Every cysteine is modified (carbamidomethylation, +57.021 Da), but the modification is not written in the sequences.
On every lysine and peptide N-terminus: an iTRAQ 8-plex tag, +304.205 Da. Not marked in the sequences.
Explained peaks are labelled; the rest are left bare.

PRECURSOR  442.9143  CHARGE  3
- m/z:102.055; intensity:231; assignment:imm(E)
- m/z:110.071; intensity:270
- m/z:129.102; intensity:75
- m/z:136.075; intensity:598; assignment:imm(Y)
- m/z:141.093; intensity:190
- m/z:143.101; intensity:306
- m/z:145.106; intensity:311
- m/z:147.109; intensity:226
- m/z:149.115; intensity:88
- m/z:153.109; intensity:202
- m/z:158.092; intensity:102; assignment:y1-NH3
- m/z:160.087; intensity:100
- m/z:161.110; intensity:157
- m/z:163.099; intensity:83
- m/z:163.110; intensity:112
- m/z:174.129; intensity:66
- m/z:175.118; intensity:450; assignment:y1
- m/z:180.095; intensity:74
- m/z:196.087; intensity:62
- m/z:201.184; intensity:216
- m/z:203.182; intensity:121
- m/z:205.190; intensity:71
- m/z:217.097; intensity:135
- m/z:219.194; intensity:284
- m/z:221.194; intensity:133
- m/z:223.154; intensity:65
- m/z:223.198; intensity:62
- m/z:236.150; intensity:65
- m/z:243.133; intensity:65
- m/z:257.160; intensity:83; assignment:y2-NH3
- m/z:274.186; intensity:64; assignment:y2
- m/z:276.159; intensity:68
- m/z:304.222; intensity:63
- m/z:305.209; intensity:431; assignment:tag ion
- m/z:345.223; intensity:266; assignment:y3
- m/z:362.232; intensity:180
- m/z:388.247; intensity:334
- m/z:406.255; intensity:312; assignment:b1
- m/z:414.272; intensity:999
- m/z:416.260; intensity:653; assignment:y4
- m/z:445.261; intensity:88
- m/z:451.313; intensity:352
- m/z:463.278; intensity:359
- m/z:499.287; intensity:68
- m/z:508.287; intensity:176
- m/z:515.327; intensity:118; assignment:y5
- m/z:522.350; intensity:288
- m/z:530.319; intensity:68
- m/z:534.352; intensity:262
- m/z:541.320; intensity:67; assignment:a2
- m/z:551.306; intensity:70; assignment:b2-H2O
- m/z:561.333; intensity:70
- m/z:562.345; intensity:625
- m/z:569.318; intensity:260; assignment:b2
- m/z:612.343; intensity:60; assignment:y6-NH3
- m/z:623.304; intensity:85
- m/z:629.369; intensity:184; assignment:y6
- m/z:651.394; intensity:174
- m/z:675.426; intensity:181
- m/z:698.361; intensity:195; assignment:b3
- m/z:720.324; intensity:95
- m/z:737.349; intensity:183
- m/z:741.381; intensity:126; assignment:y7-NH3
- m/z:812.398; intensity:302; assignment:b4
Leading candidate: TYENVAAVR, probability 99%
PTMs: only the fixed ones
Molecular formula: C51[13C]7H95N16[15N]O18
Monoisotopic mass: 1325.7246 Da
Error: -2.7 ppm
Measured neutral mass: 1325.721 Da
Stretches of unproven order: none

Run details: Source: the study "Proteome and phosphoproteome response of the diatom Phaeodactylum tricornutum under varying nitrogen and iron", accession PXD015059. Taxon: Phaeodactylum tricornutum. Sample details: material: cells; fraction: fraction 2. Measured on LTQ Orbitrap Velos.